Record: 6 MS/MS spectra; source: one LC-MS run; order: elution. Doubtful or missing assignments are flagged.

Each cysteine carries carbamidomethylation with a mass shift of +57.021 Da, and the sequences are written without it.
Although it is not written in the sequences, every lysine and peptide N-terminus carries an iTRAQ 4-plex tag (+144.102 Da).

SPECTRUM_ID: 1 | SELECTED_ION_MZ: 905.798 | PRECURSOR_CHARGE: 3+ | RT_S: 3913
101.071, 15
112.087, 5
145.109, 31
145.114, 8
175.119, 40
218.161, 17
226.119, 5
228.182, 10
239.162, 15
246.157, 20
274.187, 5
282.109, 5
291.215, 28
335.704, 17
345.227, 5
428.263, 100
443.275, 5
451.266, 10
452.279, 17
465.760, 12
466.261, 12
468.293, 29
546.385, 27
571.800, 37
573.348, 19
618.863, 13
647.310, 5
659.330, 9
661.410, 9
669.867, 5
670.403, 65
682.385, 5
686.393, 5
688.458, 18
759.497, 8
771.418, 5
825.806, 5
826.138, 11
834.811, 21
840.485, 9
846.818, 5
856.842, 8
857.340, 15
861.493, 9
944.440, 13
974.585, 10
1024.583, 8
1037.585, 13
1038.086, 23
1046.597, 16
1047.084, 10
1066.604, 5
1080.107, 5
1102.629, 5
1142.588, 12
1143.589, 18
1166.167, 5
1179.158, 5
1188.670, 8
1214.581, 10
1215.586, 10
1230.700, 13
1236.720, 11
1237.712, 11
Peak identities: y1 (291.215), y4 (573.348), y5 (670.403), y5++ (335.704), b4 (688.458), b5 (759.497), b7++ (452.279), b8 (974.585), b10 (1230.700), y1-NH3 (274.187), b7-H2O++ (443.275), Imm-Q (101.071), cleaved tag (145.109)
Candidate: KSLAASGAQQPDS(ph)PGGPQPPGQK
Certainty: probable, 90%
Other candidates: none
Theoretical neutral mass: 2714.3754 Da | Intensity explained: 27% | Cleavages seen: 8 of 22 | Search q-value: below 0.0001 | From protein: Intracellular hyaluronan-binding protein 4 (Habp4, Q9JKS5) | Neutral mass: 2714.372 Da

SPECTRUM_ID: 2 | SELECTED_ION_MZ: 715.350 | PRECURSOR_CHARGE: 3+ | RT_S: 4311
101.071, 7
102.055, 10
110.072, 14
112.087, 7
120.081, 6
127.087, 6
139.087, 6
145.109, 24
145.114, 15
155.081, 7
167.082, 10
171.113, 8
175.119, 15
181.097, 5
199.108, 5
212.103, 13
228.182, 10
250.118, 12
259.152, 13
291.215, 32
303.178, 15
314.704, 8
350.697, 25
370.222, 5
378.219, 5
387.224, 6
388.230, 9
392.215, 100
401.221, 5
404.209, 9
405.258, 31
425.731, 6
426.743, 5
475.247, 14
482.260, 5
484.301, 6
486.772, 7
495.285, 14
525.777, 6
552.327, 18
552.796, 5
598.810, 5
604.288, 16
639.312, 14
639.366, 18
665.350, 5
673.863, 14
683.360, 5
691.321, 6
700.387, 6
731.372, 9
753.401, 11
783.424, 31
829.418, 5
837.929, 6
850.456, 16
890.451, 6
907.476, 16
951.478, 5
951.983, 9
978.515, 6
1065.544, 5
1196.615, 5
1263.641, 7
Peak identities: y1 (291.215), y2 (405.258), y3 (552.327), y5 (753.401), y6 (850.456), y6++ (425.731), y7 (907.476), y8 (978.515), y9 (1065.544), y11 (1263.641), b1 (259.152), b5 (700.387), b5++ (350.697), y2-NH3 (388.230), y7-NH3 (890.451), b5-NH3 (683.360), b6-H3PO4 (783.424), b6-H3PO4++ (392.215), b11-H3PO4 (1196.615), b11-H3PO4++ (598.810), internal-GP-CO (127.087), internal-GP (155.081), internal-IG (171.113), internal-PT-H2O (181.097), internal-PT (199.108), internal-PN (212.103), Imm-R-NH3 (112.087), Imm-F (120.081), cleaved tag (145.109)
Candidate: NIGRDT(ph)PTSAGPNSFNK
Certainty: secure, 98%
Other candidates: none
Theoretical neutral mass: 2143.0303 Da | Intensity explained: 57% | Cleavages seen: 11 of 16 | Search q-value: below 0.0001 | From protein: PEST proteolytic signal-containing nuclear protein (Pcnp, Q6P8I4) | Neutral mass: 2143.028 Da

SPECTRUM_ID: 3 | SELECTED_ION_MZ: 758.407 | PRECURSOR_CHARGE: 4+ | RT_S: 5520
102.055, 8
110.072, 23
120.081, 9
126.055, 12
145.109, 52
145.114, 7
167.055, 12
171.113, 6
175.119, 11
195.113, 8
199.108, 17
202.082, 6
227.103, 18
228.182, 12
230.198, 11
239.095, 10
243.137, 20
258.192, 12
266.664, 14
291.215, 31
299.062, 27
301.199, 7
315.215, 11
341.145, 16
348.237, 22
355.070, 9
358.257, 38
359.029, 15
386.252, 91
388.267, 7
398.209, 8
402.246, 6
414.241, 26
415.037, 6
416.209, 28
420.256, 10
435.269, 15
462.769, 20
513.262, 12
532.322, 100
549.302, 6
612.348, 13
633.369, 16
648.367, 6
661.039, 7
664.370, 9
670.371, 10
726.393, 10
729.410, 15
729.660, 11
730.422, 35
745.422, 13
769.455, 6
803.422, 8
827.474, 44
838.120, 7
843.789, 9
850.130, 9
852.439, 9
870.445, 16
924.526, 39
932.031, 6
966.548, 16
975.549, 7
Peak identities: y1 (291.215), y2 (348.237), y3 (435.269), y4 (532.322), y4++ (266.664), y5 (633.369), y6 (730.422), y7 (827.474), y7++ (414.241), y8 (924.526), y8++ (462.769), y12++ (769.455), b1 (258.192), b2 (315.215), b3 (386.252), b5 (612.348), b6 (726.393), b8 (870.445), y15-H3PO4++ (932.031), y16-H3PO4++ (975.549), b8-H2O (852.439), a1 (230.198), a3 (358.257), internal-GI (171.113), internal-PP (195.113), internal-PT (199.108), internal-NS (202.082), internal-PE (227.103), internal-PEN (341.145), Imm-E (102.055), cleaved tag (145.109)
Candidate: LGAPENSGIST(ph)LERGQKPPPTPSGK
Certainty: uncertain, 50%
Other candidates: LGAPENSGIS(ph)TLERGQKPPPTPSGK (uncertain, 40%); LGAPENS(ph)GISTLERGQKPPPTPSGK (outside chance, 5%)
Same sequence; the site is what is uncertain.
From protein: FERM, ARHGEF and pleckstrin domain-containing protein 1 (Farp1, F8VPU2) | Neutral mass: 3029.599 Da

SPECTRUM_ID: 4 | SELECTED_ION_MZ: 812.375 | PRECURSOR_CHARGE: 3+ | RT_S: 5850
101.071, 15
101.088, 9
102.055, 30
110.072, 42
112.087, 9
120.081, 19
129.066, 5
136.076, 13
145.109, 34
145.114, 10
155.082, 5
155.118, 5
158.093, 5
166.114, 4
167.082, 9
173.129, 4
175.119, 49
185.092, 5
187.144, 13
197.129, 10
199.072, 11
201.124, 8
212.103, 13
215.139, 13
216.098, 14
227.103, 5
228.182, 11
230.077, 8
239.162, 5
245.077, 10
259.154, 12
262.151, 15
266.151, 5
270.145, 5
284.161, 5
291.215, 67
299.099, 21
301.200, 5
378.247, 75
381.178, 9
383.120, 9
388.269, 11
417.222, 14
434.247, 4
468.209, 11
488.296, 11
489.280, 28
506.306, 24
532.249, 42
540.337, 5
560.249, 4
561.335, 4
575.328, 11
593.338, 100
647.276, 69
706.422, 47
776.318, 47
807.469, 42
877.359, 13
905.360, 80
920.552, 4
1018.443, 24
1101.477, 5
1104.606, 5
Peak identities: y1 (291.215), y2 (378.247), y3 (506.306), y4 (593.338), y5 (706.422), y6 (807.469), y7 (920.552), b1 (259.154), b3 (417.222), b4 (532.249), b5 (647.276), b6 (776.318), b7 (905.360), b8 (1018.443), y3-H2O (488.296), y3-NH3 (489.280), y4-H2O (575.328), y9-H3PO4 (1104.606), b9-H2O (1101.477), internal-LS-CO (173.129), internal-LT-CO (187.144), internal-LT-H2O (197.129), internal-LS (201.124), internal-LT (215.139), internal-TN (216.098), internal-ND (230.077), internal-DE (245.077), Imm-Q (101.071), Imm-E (102.055), cleaved tag (145.109)
Candidate: NSADDEELTNDS(ph)LTLSQSK
Certainty: probable, 90%
Other candidates: NSADDEELT(ph)NDSLTLSQSK (outside chance, 5%)
Same sequence; the site is what is uncertain.
Theoretical neutral mass: 2434.0992 Da | Intensity explained: 71% | Cleavages seen: 14 of 18 | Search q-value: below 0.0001 | From protein: PHD finger protein 14 (Phf14, Q9D4H9) | Neutral mass: 2434.103 Da

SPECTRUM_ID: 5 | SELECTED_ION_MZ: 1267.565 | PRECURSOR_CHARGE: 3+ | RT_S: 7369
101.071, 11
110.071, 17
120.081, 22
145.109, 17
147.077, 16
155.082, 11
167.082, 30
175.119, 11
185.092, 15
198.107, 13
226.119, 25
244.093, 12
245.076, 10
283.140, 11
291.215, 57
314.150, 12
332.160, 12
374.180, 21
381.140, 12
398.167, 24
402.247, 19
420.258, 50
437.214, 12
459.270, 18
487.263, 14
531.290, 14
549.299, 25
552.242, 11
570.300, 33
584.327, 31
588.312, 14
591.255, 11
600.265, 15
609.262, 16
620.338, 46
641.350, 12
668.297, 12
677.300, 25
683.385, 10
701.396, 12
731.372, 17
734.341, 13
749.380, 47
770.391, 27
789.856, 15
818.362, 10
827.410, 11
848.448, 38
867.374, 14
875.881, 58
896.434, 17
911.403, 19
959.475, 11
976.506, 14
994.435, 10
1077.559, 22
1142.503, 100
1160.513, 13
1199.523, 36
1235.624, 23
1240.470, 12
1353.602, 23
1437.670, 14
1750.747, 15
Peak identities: y1 (291.215), y2 (420.258), y3 (549.299), y4 (620.338), y5 (749.380), y6 (848.448), y7 (976.506), y8 (1077.559), y10 (1235.624), y12 (1437.670), y33++ (1750.747), b4 (584.327), b5 (641.350), b6 (770.391), b7 (827.410), b10 (1240.470), y2-H2O (402.247), y3-H2O (531.290), y5-H2O (731.372), y7-NH3 (959.475), b8-H3PO4 (896.434), b10-H3PO4 (1142.503), b11-H3PO4 (1199.523), b11-H3PO4++ (600.265), b13-H3PO4 (1353.602), b13-H3PO4++ (677.300), b15-H3PO4++ (789.856), b16-H3PO4++ (818.362), b17-H3PO4++ (875.881), b18-H3PO4++ (911.403), internal-GP (155.082), internal-PS-H2O (167.082), internal-PS (185.092), internal-PQ (226.119), internal-GEG (244.093), internal-GPQ (283.140), internal-PSF-H2O (314.150), internal-PSF (332.160), internal-PQGD (398.167), internal-PGPQG (437.214), internal-PGPQGD (552.242), Imm-Q (101.071), Imm-F (120.081), cleaved tag (145.109)
Candidate: RGPEGEGS(ph)MDGPGPQGDAPSFLSDSATQVEAEEK
Certainty: secure, 99%
Other candidates: none
Theoretical neutral mass: 3799.6764 Da | Intensity explained: 78% | Cleavages seen: 16 of 33 | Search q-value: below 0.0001 | From protein: Ubiquitin carboxyl-terminal hydrolase 19 (Usp19, Q3UJD6) | Neutral mass: 3799.673 Da

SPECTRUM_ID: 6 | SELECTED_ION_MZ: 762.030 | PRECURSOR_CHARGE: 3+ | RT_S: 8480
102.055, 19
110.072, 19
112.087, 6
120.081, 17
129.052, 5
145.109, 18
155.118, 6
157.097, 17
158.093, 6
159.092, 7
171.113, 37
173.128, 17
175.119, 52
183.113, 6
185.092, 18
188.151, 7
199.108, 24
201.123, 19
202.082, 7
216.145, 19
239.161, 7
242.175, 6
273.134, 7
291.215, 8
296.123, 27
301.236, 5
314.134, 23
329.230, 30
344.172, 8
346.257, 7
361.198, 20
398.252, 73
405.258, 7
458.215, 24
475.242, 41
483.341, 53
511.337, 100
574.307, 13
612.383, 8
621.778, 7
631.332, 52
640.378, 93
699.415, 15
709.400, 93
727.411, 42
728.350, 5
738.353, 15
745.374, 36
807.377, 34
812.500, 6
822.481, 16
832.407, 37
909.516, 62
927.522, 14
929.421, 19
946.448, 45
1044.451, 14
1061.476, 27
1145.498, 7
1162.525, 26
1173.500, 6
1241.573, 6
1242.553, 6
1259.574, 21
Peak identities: y1 (175.119), y2 (361.198), y3 (475.242), y4 (574.307), y5 (631.332), y6 (745.374), y7 (832.407), y8 (946.448), y9 (1061.476), y10 (1162.525), y11 (1259.574), b1 (216.145), b2 (329.230), b5 (738.353), y1-NH3 (158.093), y2-NH3 (344.172), y3-NH3 (458.215), y6-NH3 (728.350), y8-NH3 (929.421), y9-NH3 (1044.451), y10-NH3 (1145.498), y11-H2O (1241.573), y11-NH3 (1242.553), y11-NH3++ (621.778), b3-H3PO4 (398.252), b4-H3PO4 (511.337), b5-H3PO4 (640.378), b6-H3PO4 (727.411), b6-H2O (807.377), b8-H3PO4 (927.522), a1 (188.151), a2 (301.236), internal-GV (157.097), internal-PT-CO (171.113), internal-SL-CO (173.128), internal-SL-H2O (183.113), internal-SP (185.092), internal-PT (199.108), internal-SL (201.123), internal-NS (202.082), internal-PTD-H2O (296.123), internal-PTD (314.134), Imm-E (102.055), Imm-R-NH3 (112.087), Imm-W (159.092), cleaved tag (145.109)
Candidate: ALS(ph)IESLSPTDNSNGVNWR
Certainty: secure, 99%
Other candidates: none
Theoretical neutral mass: 2283.0654 Da | Intensity explained: 77% | Cleavages seen: 14 of 18 | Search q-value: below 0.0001 | From protein: StAR-related lipid transfer protein 13 (Stard13, Q923Q2) | Neutral mass: 2283.068 Da

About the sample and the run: The sample analysed here came from Mus musculus. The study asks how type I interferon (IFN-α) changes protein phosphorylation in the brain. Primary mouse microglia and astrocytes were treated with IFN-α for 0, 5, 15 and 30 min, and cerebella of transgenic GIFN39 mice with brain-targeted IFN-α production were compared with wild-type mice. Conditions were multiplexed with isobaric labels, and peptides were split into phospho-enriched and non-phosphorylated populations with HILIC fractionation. Sample details: material: primary astrocytes; extract: singly phosphorylated peptides; fraction: 2. The protease here was trypsin. Which instrument? Q Exactive.